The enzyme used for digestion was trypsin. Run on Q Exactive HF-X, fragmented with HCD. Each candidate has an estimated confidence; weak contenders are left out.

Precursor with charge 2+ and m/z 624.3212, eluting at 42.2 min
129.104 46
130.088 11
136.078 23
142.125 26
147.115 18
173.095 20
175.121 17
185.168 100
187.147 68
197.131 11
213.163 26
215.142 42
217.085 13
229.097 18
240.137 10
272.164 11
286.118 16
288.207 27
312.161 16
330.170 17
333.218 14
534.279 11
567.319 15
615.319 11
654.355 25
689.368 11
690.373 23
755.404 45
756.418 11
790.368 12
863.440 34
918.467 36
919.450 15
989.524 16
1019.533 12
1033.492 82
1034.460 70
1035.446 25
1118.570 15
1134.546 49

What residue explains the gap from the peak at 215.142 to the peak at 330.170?
A gap of 115.028 fits aspartate (D), residue mass 115.027.

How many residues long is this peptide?
11 residues.

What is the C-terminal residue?
Lysine [K].

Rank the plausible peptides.
ITDYTSSFSVK (99%)

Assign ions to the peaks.
- 129.104: y1-H2O
- 130.088: y1-NH3
- 136.078: imm(Y)
- 147.115: y1
- 187.147: a2
- 197.131: b2-H2O
- 215.142: b2
- 217.085: TD internal
- 312.161: b3-H2O
- 330.170: b3
- 333.218: y3
- 567.319: y5
- 615.319: precursor-H2O 2+
- 654.355: y6
- 755.404: y7
- 918.467: y8
- 1033.492: y9
- 1134.546: y10

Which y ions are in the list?
y1, y3, y5, y6, y7, y8, y9 and y10.

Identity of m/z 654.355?
Identity of m/z 654.355: y6 - the last 6 residues (SSFSVK), charge 1+.

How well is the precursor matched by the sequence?
The expected m/z is 624.3113, making the error +15.8 ppm.

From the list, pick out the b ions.
b2 and b3.